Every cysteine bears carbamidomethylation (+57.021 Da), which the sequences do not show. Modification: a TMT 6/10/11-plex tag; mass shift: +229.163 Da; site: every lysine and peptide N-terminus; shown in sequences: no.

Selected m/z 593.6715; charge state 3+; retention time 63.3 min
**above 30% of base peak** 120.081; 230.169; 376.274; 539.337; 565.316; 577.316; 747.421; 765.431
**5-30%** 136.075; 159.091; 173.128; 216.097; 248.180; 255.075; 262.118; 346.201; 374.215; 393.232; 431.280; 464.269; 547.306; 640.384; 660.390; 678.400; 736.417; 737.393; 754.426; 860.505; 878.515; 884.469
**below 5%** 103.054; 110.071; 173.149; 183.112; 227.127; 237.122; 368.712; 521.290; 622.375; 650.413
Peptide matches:
#1 YATLSLFNTYK [0.99]
Monoisotopic mass: 1778.0020 Da
Backbone bonds with an ion: 10 of 10
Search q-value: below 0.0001
From protein: Protein PRRC2C (Prrc2c, Q3TLH4)
Position in protein: 17-27
Organism: Mus musculus
Stretches of unproven order: none
Fragment ions: y1 (376.274), y2 (539.337), y3 (640.384), y4 (754.426), b1 (393.232), b2 (464.269), b3 (565.316), b4 (678.400), b5 (765.431), b6 (878.515), y3-H2O (622.375), y4-H2O (736.417), y4-NH3 (737.393), y4-H2O 2+ (368.712), y5-NH3 (884.469), b3-H2O (547.306), b4-H2O (660.390), b5-H2O (747.421), b6-H2O (860.505), int. NT (216.097), int. FN (262.118), imm. F (120.081), imm. Y (136.075), whole tag (230.169)

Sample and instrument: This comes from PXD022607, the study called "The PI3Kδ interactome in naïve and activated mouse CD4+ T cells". Taxon: Mus musculus. Sample conditions: material: CD4+ T cell blasts; extract: streptavidin affinity purification; mixed: p110δ-AviTag vs control pull-down, unstimulated vs TCR-stimulated. Proteins were digested with trypsin. The instrument in this experiment was Q Exactive Plus; ions were fragmented by HCD.